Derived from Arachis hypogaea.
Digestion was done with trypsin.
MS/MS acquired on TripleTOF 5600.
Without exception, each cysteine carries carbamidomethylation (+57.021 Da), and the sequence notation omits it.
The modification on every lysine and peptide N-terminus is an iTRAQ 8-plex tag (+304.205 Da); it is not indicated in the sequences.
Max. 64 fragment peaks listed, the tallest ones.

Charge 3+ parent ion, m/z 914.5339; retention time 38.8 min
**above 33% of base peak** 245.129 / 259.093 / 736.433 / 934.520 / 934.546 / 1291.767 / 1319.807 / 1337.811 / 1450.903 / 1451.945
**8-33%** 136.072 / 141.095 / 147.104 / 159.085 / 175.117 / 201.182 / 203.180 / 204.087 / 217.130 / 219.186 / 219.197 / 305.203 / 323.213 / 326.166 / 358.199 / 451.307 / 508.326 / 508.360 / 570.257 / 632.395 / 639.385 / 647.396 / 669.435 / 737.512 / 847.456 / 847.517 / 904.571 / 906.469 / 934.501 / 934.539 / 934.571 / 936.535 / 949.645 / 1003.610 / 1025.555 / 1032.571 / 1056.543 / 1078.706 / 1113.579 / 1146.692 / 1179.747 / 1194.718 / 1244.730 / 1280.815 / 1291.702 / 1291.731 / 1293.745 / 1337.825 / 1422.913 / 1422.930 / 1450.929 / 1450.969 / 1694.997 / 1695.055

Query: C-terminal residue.
The residue is lysine (K).

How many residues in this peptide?
It contains 17 residues.

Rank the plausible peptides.
KLVETTGIPFLPTPMGK
Confidence: secure

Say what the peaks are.
b6-NH3(2+) (632.40); y3 (639.39); y4 (736.43); b1 (737.51); b11(2+) (904.57); y6 (934.54); b13(2+) (1003.61); b4 (1078.71); b5 (1179.75); b6 (1280.82); y9 (1291.73); b7-H2O (1319.81); b7 (1337.83); a8 (1422.91); b8 (1450.90); b10 (1695.06)